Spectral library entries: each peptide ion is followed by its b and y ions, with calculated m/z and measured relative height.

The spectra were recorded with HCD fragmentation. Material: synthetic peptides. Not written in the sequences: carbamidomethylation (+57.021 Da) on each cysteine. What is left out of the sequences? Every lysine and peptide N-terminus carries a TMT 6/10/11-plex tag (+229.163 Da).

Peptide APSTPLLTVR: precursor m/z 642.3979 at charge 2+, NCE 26
moz=175.119 | i=23 | ion=y1
moz=274.187 | i=2 | ion=y2
moz=301.207 | i=84 | ion=b1
moz=375.235 | i=1 | ion=y3
moz=398.260 | i=1 | ion=b2
moz=485.292 | i=2 | ion=b3
moz=492.298 | i=4 | ion=y9 2+
moz=586.340 | i=12 | ion=b4
moz=698.456 | i=8 | ion=y6
moz=796.477 | i=11 | ion=b6
moz=799.504 | i=2 | ion=y7
moz=909.561 | i=10 | ion=b7
moz=983.588 | i=100 | ion=y9
moz=1010.608 | i=7 | ion=b8
moz=1109.677 | i=8 | ion=b9

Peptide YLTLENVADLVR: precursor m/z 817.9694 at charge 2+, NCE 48
moz=175.119 | i=100 | ion=y1
moz=274.187 | i=13 | ion=y2
moz=387.271 | i=70 | ion=y3
moz=393.234 | i=80 | ion=b1
moz=502.298 | i=6 | ion=y4
moz=506.318 | i=45 | ion=b2
moz=573.336 | i=5 | ion=y5
moz=607.365 | i=59 | ion=b3
moz=672.404 | i=4 | ion=y6
moz=720.449 | i=29 | ion=b4
moz=786.447 | i=8 | ion=y7
moz=849.492 | i=38 | ion=b5
moz=915.489 | i=3 | ion=y8
moz=963.535 | i=24 | ion=b6
moz=1028.573 | i=2 | ion=y9
moz=1062.603 | i=2 | ion=b7
moz=1129.621 | i=3 | ion=y10
moz=1242.705 | i=2 | ion=y11
moz=1248.667 | i=2 | ion=b9

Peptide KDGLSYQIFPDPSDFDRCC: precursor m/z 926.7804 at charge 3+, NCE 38
moz=179.048 | i=2 | ion=y1
moz=339.079 | i=3 | ion=y2
moz=351.731 | i=16 | ion=b2 2+
moz=380.242 | i=4 | ion=b3 2+
moz=436.784 | i=6 | ion=b4 2+
moz=480.300 | i=21 | ion=b5 2+
moz=495.180 | i=16 | ion=y3
moz=528.697 | i=5 | ion=y8 2+
moz=561.832 | i=24 | ion=b6 2+
moz=587.428 | i=3 | ion=b1
moz=610.207 | i=2 | ion=y4
moz=625.861 | i=100 | ion=b7 2+
moz=634.737 | i=1 | ion=y10 2+
moz=682.403 | i=17 | ion=b8 2+
moz=702.455 | i=5 | ion=b2
moz=755.937 | i=2 | ion=b9 2+
moz=757.276 | i=18 | ion=y5
moz=759.477 | i=2 | ion=b3
moz=872.303 | i=3 | ion=y6
moz=872.561 | i=3 | ion=b4
moz=959.335 | i=4 | ion=y7
moz=959.593 | i=4 | ion=b5
moz=1056.387 | i=54 | ion=y8
moz=1122.656 | i=5 | ion=b6
moz=1171.414 | i=2 | ion=y9
moz=1250.714 | i=7 | ion=b7
moz=1268.467 | i=8 | ion=y10
moz=1363.799 | i=1 | ion=b8
moz=1415.536 | i=2 | ion=y11

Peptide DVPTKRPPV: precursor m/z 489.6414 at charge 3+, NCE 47
moz=215.139 | i=81 | ion=y2
moz=312.192 | i=53 | ion=y3
moz=345.197 | i=100 | ion=b1
moz=444.266 | i=66 | ion=b2
moz=463.803 | i=3 | ion=y6 2+
moz=468.293 | i=5 | ion=y4
moz=500.316 | i=13 | ion=b5 2+
moz=512.329 | i=20 | ion=y7 2+
moz=541.318 | i=5 | ion=b3
moz=561.863 | i=13 | ion=y8 2+
moz=642.366 | i=5 | ion=b4
moz=926.598 | i=2 | ion=y6
moz=1023.651 | i=2 | ion=y7

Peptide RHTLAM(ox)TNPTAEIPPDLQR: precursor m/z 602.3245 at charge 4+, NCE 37
moz=175.119 | i=14 | ion=y1
moz=303.178 | i=2 | ion=y2
moz=314.674 | i=8 | ion=y5 2+
moz=363.201 | i=45 | ion=y6 2+
moz=369.235 | i=2 | ion=b4 2+
moz=386.271 | i=2 | ion=b1
moz=390.880 | i=4 | ion=b8 3+
moz=404.753 | i=6 | ion=b5 2+
moz=416.262 | i=23 | ion=y3
moz=423.231 | i=3 | ion=b9 3+
moz=478.271 | i=7 | ion=b6 2+
moz=528.795 | i=6 | ion=b7 2+
moz=531.289 | i=10 | ion=y4
moz=585.816 | i=69 | ion=b8 2+
moz=628.341 | i=34 | ion=y5
moz=634.343 | i=5 | ion=b9 2+
moz=675.854 | i=21 | ion=y12 2+
moz=684.866 | i=19 | ion=b10 2+
moz=720.385 | i=21 | ion=b11 2+
moz=725.394 | i=100 | ion=y6
moz=784.906 | i=38 | ion=b12 2+
moz=808.499 | i=2 | ion=b5
moz=838.478 | i=4 | ion=y7
moz=967.521 | i=3 | ion=y8
moz=1038.558 | i=4 | ion=y9
moz=1170.625 | i=4 | ion=b8

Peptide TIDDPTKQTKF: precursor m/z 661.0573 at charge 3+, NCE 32
moz=331.218 | i=2 | ion=b1
moz=444.302 | i=1 | ion=b2
moz=523.344 | i=1 | ion=y2
moz=555.358 | i=1 | ion=y5 2+
moz=559.329 | i=9 | ion=b3
moz=615.361 | i=2 | ion=b7 2+
moz=624.392 | i=2 | ion=y3
moz=654.408 | i=100 | ion=y7 2+
moz=674.356 | i=50 | ion=b4
moz=679.390 | i=2 | ion=b8 2+
moz=711.922 | i=9 | ion=y8 2+
moz=752.450 | i=2 | ion=y4
moz=769.435 | i=2 | ion=y9 2+
moz=825.977 | i=3 | ion=y10 2+

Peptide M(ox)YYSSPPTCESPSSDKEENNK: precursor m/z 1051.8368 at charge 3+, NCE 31
moz=376.276 | i=7 | ion=y1
moz=377.206 | i=13 | ion=b1
moz=540.269 | i=7 | ion=b2
moz=604.362 | i=7 | ion=y3
moz=610.356 | i=67 | ion=y6 2+
moz=703.332 | i=7 | ion=b3
moz=790.364 | i=13 | ion=b4
moz=803.428 | i=40 | ion=y10 2+
moz=846.944 | i=33 | ion=y11 2+
moz=862.447 | i=7 | ion=y5
moz=877.396 | i=40 | ion=b5
moz=991.480 | i=13 | ion=y13 2+
moz=1090.531 | i=13 | ion=y15 2+
moz=1139.057 | i=100 | ion=y16 2+
moz=1182.573 | i=27 | ion=y17 2+
moz=1226.089 | i=20 | ion=y18 2+
moz=1307.621 | i=13 | ion=y19 2+
moz=1389.152 | i=13 | ion=y20 2+
moz=1389.617 | i=13 | ion=b20 2+

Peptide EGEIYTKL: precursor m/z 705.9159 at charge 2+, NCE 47
moz=359.213 | i=31 | ion=b1
moz=416.234 | i=22 | ion=b2
moz=489.360 | i=15 | ion=y2
moz=545.277 | i=100 | ion=b3
moz=590.407 | i=11 | ion=y3
moz=658.361 | i=25 | ion=b4
moz=753.471 | i=7 | ion=y4
moz=821.424 | i=8 | ion=b5
moz=922.472 | i=3 | ion=b6